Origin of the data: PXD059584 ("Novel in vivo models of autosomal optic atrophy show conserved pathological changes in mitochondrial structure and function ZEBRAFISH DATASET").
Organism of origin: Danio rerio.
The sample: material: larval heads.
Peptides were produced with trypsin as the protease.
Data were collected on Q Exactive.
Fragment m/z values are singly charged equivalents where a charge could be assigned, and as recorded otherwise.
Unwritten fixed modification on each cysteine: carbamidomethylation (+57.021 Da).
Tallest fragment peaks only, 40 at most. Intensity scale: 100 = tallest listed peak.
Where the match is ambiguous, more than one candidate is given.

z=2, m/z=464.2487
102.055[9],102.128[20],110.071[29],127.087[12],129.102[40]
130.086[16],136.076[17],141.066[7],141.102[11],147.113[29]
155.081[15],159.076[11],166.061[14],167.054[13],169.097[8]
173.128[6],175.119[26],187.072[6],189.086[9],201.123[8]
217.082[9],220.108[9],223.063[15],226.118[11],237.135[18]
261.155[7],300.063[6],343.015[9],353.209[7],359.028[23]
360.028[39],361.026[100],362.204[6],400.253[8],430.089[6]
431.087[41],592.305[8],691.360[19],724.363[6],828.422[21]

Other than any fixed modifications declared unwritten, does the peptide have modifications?
None to report.

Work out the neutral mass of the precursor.
Mass (neutral) 926.483 Da, computed as (m/z − 1.00728) × 2.

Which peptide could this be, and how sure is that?
  VHSEITNK [secure]

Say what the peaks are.
- 102.055: E immonium
- 110.071: H immonium
- 129.102: y_1-H2O+
- 130.086: y_1-NH3+
- 147.113: y_1+
- 237.135: b_2+
- 261.155: y_2+
- 362.204: y_3+
- 691.360: y_6+
- 828.422: y_7+

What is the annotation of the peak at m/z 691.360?
At m/z 691.360 the ion is y_6+, which denotes the last 6 residues (SEITNK), charge 1+.

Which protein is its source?
Thioredoxin domain-containing protein 12 (txndc12, Q503D8), residues 124 to 131.

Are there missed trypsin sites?
It has none.

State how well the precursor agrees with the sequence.
Theory gives m/z 464.2483; the error is then +0.8 ppm.